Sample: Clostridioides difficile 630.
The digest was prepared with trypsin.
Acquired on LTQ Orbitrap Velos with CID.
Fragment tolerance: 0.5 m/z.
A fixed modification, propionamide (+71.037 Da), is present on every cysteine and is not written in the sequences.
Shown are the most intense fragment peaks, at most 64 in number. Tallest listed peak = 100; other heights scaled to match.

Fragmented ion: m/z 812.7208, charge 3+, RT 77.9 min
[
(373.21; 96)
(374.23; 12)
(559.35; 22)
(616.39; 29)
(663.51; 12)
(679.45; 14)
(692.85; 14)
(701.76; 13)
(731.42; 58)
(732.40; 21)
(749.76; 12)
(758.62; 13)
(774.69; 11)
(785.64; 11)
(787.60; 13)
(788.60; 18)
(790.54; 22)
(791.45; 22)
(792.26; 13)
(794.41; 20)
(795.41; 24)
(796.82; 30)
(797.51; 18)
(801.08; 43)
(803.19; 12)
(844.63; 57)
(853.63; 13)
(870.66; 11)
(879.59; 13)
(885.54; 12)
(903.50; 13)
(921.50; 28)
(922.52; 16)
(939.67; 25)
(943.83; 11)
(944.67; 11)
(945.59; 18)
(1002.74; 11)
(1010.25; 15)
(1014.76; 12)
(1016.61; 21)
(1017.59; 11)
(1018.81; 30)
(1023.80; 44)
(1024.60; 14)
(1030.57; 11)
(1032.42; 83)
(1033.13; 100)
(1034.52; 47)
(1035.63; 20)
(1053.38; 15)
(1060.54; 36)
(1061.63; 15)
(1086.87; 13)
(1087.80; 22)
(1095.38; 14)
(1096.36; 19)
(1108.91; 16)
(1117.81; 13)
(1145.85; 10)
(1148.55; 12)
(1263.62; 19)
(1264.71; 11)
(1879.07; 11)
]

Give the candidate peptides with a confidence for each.
1) TTEFAEELLNDLDTLDGWPEK | 99%

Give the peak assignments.
y3 at 373.21, y3 13C at 374.23, y4 at 559.35, y5 at 616.39, b6 at 679.45, y12-18(2+) at 692.85, y12(2+) at 701.76, y6 at 731.42, y6 13C at 732.40, y13(2+) at 758.62, b14(2+) at 796.82, b15-18(2+) or y7 at 844.63, b15(2+) at 853.63, y15-18(2+) at 870.66, y15(2+) at 879.59, b8-18 at 903.50, b8 at 921.50, b8 13C at 922.52, b17(2+) at 939.67, y8 at 945.59, b9-18 at 1016.61, b9-18 13C at 1017.59, b18-18(2+) at 1023.80, b18(2+) at 1032.42, b9 at 1034.52, b9 13C at 1035.63, y18(2+) at 1053.38, y9 at 1060.54, y9 13C at 1061.63, y19(2+) at 1117.81, b20(2+) at 1145.85, b10 at 1148.55, b11 at 1263.62, b11 13C at 1264.71

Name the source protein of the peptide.
Leucine--tRNA ligase (leuS, Q182K8), residues 195 to 215.

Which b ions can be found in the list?
b6, b8, b9, b10, b11, b14, b15, b17, b18 and b20.

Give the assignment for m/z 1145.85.
The peak at m/z 1145.85 belongs to b20(2+), i.e. the first 20 residues (TTEFAEELLNDLDTLDGWPE), charge 2+.

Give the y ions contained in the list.
y3, y4, y5, y6, y8, y9, y12, y13, y15, y18 and y19.